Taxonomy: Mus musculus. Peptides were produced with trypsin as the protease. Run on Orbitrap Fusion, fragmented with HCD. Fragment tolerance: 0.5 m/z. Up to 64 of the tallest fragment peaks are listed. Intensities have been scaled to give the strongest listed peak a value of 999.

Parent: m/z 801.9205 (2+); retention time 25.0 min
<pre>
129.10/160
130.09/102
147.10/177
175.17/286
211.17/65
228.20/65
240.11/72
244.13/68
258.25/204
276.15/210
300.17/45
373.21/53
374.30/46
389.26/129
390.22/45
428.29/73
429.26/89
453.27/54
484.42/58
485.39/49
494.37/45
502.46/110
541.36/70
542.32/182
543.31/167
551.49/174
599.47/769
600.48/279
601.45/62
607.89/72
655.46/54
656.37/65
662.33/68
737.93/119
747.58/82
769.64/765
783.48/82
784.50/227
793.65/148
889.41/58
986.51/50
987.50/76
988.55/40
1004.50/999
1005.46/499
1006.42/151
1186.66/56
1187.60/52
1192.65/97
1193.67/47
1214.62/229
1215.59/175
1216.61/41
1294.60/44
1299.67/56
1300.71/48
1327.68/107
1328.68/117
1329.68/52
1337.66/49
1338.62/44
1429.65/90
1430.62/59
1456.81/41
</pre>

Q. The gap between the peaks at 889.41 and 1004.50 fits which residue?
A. The distance between the peaks is 115.09, which fits the residue mass of aspartate (D), 115.03.

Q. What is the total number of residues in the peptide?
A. Peptide length = 14 residues.

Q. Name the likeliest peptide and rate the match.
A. SRSTTELNDPLIEK (confidence 99%)

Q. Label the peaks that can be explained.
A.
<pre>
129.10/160 [y1-H2O]
130.09/102 [n/a]
147.10/177 [y1]
175.17/286 [n/a]
211.17/65 [n/a]
228.20/65 [n/a]
240.11/72 [n/a]
244.13/68 [b2]
258.25/204 [y2-H2O]
276.15/210 [y2]
300.17/45 [n/a]
373.21/53 [n/a]
374.30/46 [n/a]
389.26/129 [y3]
390.22/45 [y3 iso1]
428.29/73 [n/a]
429.26/89 [n/a]
453.27/54 [n/a]
484.42/58 [y4-H2O]
485.39/49 [n/a]
494.37/45 [n/a]
502.46/110 [y4]
541.36/70 [n/a]
542.32/182 [n/a]
543.31/167 [n/a]
551.49/174 [b10^2]
599.47/769 [y5]
600.48/279 [y5 iso1]
601.45/62 [n/a]
607.89/72 [b11^2]
655.46/54 [n/a]
656.37/65 [n/a]
662.33/68 [b6]
737.93/119 [n/a]
747.58/82 [n/a]
769.64/765 [n/a]
783.48/82 [n/a]
784.50/227 [n/a]
793.65/148 [n/a]
889.41/58 [b8]
986.51/50 [b9-H2O]
987.50/76 [b9-NH3]
988.55/40 [b9-NH3 iso1]
1004.50/999 [b9]
1005.46/499 [b9 iso1]
1006.42/151 [n/a]
1186.66/56 [a11]
1187.60/52 [n/a]
1192.65/97 [n/a]
1193.67/47 [n/a]
1214.62/229 [b11]
1215.59/175 [b11 iso1]
1216.61/41 [n/a]
1294.60/44 [n/a]
1299.67/56 [a12]
1300.71/48 [n/a]
1327.68/107 [b12]
1328.68/117 [n/a]
1329.68/52 [n/a]
1337.66/49 [n/a]
1338.62/44 [n/a]
1429.65/90 [n/a]
1430.62/59 [n/a]
1456.81/41 [b13]
</pre>

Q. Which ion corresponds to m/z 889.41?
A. The signal at m/z 889.41 is annotated b8: the first 8 residues (SRSTTELN), charge 1+.

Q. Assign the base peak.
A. Peak at m/z 1004.50, assigned b9: the first 9 residues (SRSTTELND), charge 1+.